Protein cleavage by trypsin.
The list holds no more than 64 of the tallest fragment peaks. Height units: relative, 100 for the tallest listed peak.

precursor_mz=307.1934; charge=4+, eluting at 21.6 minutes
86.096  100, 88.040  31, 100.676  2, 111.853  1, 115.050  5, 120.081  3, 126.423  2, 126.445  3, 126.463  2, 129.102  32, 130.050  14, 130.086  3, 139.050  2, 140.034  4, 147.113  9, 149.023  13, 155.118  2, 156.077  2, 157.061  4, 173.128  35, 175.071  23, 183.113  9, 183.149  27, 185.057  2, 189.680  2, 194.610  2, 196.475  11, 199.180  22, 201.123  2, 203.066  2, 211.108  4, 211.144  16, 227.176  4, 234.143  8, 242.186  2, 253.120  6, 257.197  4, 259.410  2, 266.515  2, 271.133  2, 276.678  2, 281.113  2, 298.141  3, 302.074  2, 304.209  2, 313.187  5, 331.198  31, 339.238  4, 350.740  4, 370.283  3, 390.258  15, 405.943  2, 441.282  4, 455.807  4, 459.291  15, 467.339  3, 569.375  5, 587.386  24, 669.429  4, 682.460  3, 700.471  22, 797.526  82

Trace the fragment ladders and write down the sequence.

The precursor has m/z 307.1934 and charge 4+, which gives a neutral mass of 1224.744 Da.

Beginning at water plus a proton (19.018), read the y ions from the C-terminus:
y1 147.113: +128.095 = K
y2 234.143: +87.030 = S
y3 331.198: +97.055 = P
y4 459.291: +128.093 = K
y5 587.386: +128.095 = K
y6 700.471: +113.085 = L/I
y7 797.526: +97.055 = P
Last y ion to whole peptide (MH+): 428.23 = a gap (residues unknown)

From these steps alone: <gap 428.23>PLKKPSK. I and L are not distinguished.

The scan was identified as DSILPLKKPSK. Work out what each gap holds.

428.23: DSIL, 428.227 by calculation
Its calculated mass is 1224.744 Da, and the precursor gives 1224.744.

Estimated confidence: firm
Peaks accounted for:
86.10: imm(L/I)
88.04: a1+
129.10: y1-H2O+
130.09: y1-NH3+
147.11: y1+
173.13: internal SI-CO
175.07: a2+
183.11: internal SI-H2O
183.15: internal LP-CO
185.06: b2-H2O+
199.18: internal IL-CO
201.12: internal SI
203.07: b2+
211.14: internal LP
227.18: internal IL
234.14: y2+
242.19: internal LK
257.20: internal KK
266.52: y7+++
298.14: b3-H2O+
304.21: y8+++
313.19: y3-H2O+
331.20: y3+
339.24: internal PLK
350.74: y6++
370.28: internal LKK
390.26: y7-H2O++
441.28: y4-H2O+
455.81: y8++
459.29: y4+
569.38: y5-H2O+
587.39: y5+
682.46: y6-H2O+
700.47: y6+
797.53: y7+